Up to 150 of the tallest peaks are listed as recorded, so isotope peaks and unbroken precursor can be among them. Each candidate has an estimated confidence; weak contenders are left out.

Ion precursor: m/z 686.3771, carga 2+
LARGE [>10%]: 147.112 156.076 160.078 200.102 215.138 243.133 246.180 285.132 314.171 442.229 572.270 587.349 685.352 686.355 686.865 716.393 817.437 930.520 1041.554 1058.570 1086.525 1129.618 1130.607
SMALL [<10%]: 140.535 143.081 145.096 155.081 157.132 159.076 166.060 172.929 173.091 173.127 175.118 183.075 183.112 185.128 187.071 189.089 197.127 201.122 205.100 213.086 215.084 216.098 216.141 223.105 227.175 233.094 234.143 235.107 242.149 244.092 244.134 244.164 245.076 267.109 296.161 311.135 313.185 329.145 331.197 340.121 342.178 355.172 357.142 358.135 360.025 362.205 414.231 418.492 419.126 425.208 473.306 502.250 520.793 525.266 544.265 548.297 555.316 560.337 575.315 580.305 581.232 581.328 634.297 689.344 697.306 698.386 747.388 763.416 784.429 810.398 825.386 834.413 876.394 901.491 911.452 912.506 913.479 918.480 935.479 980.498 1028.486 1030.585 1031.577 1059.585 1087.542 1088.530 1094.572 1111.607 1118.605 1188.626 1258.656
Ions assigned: y1 = 147.112, y2 = 246.180, y4 = 473.306, y5 = 587.349, y6 = 716.393, y7 = 817.437, y8 = 930.520, y9 = 1058.570, y10 = 1129.618, y11 = 1258.656, b2 = 243.133, b3 = 314.171, b4 = 442.229, b5 = 555.316, y6-H2O = 698.386, y8-H2O = 912.506, y9-NH3 = 1041.554, y9-H2O^2 = 520.793, y10-H2O = 1111.607, b3-H2O = 296.161, a2 = 215.138, a4 = 414.231, internal AQ = 200.102, internal EN-CO = 216.098, internal QL = 242.149, internal EN = 244.092, internal EAQ-H2O = 311.135, internal AQL = 313.185, internal EAQ = 329.145, internal ENN-H2O = 340.121, internal NNI = 342.178, internal ENN = 358.135, a2 13C = 216.141, b2 13C = 244.134
Putative peptide: LEAQLTENNIVK
How sure: almost certain
Mods: none | Molecular formula: C59H102N16O21 | Mass error: -0.7 ppm | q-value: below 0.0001 | Order not shown by the fragments: N9-I10

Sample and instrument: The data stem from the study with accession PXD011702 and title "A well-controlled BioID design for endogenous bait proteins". This sample is of Homo sapiens origin. HCT116 cells, doxorubicin 1 µM and biotin 50 µM for 24 h, RIPA lysis, streptavidin bead enrichment of biotinylated proteins, on-bead trypsin digestion, label-free LC-MS/MS on Q Exactive (HCD). Conditions of this sample: strain: HCT116; material: cells; treatment: doxorubicin and biotin; dose: doxorubicin 1 µM; biotin 50 µM; time: 24 h; medium: McCoy's 5A with dialyzed FBS; extract: streptavidin enrichment of biotinylated proteins. Proteins were cut into peptides with trypsin. Note that the instrument was Q Exactive. Multiply charged fragments may be listed at their singly charged m/z, since the data were charge-deconvoluted.